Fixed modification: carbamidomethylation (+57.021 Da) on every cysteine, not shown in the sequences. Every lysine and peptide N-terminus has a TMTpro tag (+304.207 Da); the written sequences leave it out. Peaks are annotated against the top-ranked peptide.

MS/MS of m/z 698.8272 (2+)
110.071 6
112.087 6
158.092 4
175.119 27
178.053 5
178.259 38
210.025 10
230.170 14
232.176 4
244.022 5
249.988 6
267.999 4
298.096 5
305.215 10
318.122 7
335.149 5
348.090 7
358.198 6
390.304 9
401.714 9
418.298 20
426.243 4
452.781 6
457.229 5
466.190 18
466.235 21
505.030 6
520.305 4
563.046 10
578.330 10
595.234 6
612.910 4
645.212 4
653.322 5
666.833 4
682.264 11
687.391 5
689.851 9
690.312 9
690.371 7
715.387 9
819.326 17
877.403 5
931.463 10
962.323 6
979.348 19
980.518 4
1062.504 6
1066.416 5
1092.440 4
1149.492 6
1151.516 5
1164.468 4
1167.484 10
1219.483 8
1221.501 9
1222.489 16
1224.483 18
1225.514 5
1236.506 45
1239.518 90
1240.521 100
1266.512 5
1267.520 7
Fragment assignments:
y1	175.119
y2	335.149
y3	466.190
y4	595.234
y5	682.264
y6	819.326
y7	979.348
b1	418.298
b2	578.330
b3	715.387
b4++	401.714
b5	931.463
b5++	466.235
b6	1062.504
y1-NH3	158.092
y2-NH3	318.122
y7-NH3	962.323
b5-H2O++	457.229
a1	390.304
a3	687.391
parent-NH3++	690.312
imm H	110.071
imm R-NH3	112.087
whole tag	305.215
Best candidate: LCHSEMCR
Conf.: firm, 99%
Other possibilities: nothing close
Mods: only the fixed ones | Elemental formula: C49[13C]7H94N16[15N]2O17S3 | Theoretical neutral mass: 1395.6382 Da | Precursor error: +1.2 ppm | Backbone bonds with an ion: 7 of 7 | Protein: Complement C3 (C3, P01027) | Location: 1505-1512 | Taxon: Mus musculus

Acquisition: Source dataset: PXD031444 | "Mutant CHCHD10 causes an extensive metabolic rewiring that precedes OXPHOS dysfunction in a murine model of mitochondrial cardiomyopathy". Material from Mus musculus was analysed. The sample: material: heart. The peptides result from digestion with trypsin. Instrument used: Orbitrap Fusion Lumos. Fragmentation used: HCD.